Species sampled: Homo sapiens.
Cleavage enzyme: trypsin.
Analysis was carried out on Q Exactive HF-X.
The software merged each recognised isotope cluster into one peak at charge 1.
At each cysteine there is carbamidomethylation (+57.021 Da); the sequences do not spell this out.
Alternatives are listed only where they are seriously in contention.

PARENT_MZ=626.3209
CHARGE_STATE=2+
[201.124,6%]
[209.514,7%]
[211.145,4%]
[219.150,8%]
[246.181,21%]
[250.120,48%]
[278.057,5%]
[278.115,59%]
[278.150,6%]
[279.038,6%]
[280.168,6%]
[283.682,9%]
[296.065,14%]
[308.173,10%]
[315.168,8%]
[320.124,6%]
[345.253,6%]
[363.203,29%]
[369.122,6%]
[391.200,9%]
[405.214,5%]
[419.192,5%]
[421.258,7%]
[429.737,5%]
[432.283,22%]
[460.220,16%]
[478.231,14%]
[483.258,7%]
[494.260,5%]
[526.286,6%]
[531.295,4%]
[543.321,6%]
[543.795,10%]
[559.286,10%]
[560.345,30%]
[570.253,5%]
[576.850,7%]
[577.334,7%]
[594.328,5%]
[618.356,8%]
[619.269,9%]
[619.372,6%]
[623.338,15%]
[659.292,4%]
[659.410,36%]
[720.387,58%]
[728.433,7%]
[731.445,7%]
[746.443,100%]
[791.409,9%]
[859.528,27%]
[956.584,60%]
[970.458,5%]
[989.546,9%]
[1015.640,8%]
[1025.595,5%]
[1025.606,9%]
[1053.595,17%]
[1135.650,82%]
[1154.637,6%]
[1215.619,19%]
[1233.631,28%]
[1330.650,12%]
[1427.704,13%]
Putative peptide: QS(ph)PLSVQSVVK
Probability correct: 99%
Close rivals: nothing close
Modified residues: phosphorylation on S2 | Chemical formula: C51H91N14O20P | Monoisotopic mass: 1250.6272 Da | Backbone bonds with an ion: 8 of 10 | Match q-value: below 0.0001 | Protein match: Histone-lysine N-methyltransferase NSD2 (NSD2, O96028) | Position in protein: 7-17 | Taxon: Homo sapiens | Stretches of unproven order: Q1-S2, V10-K11
Explained peaks: 246.181 y2 | 278.057 b2-H2O | 279.038 b2-NH3 | 296.065 b2 | 315.168 internal-SVQ | 345.253 y3 | 421.258 y8-H2O++ | 432.283 y4 | 543.321 y5-NH3 | 560.345 y5 | 577.334 precursor-H3PO4++ | 594.328 b6-H3PO4 | 659.410 y6 | 728.433 y7-H2O | 746.443 y7 | 859.528 y8 | 956.584 y9 | 1025.595 y10-H3PO4